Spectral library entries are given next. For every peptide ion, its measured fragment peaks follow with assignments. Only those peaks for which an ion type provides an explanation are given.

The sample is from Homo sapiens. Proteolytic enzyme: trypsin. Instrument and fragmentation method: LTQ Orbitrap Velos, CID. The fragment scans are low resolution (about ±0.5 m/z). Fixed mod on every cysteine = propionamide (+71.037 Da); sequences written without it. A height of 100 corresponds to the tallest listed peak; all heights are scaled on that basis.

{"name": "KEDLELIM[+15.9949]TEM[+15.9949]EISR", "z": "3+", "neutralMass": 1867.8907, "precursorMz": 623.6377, "msms": [[262.23, 24, "y2"], [421.27, 18, "b7^2"], [441.27, 16, "y7^2"], [494.91, 37, "b8^2"], [504.30, 16, "y4"], [515.01, 73, "y8^2"], [562.53, 30, "y9-H2O^2"], [571.53, 100, "y9^2"], [609.97, 17, "b10^2"], [615.36, 48, "b5"], [651.48, 54, "y5"], [652.61, 18, "y5 isotope"], [683.56, 15, "b11^2 or y11-H2O^2"], [728.53, 71, "b6"], [729.55, 21, "b6 isotope"], [841.61, 66, "b7"], [842.67, 28, "b7 isotope"], [881.55, 45, "y7"], [988.71, 17, "b8"], [1028.61, 22, "y8"]]}
Conf.: high